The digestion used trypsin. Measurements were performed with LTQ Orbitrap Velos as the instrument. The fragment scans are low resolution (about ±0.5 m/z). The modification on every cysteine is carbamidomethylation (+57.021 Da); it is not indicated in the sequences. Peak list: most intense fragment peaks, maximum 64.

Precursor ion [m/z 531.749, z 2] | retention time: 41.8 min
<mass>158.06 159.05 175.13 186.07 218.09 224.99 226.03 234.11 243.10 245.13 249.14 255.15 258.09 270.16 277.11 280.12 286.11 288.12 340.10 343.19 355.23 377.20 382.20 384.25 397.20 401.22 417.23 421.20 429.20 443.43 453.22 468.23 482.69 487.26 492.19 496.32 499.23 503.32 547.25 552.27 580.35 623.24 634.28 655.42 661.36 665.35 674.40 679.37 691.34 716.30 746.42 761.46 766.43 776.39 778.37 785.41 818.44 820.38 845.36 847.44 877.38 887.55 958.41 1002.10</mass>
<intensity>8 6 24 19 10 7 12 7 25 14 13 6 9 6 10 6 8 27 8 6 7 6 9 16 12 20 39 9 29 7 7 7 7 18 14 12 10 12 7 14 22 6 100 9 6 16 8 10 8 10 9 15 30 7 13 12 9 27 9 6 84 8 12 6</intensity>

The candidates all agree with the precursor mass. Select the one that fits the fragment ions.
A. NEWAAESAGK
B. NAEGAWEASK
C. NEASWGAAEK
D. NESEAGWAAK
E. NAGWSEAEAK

Candidate E.

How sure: 99%
Annotation:
- 158.06: a(2)
- 186.07: b(2)
- 218.09: y(2)
- 224.99: b(3)-H2O
- 226.03: b(3)-NH3
- 243.10: b(3)
- 401.22: a(4) or y(4)-NH3
- 429.20: b(4)
- 499.23: b(5)-NH3
- 547.25: y(5)
- 634.28: y(6)
- 716.30: b(7)
- 820.38: y(7)
- 845.36: b(8)
- 877.38: y(8)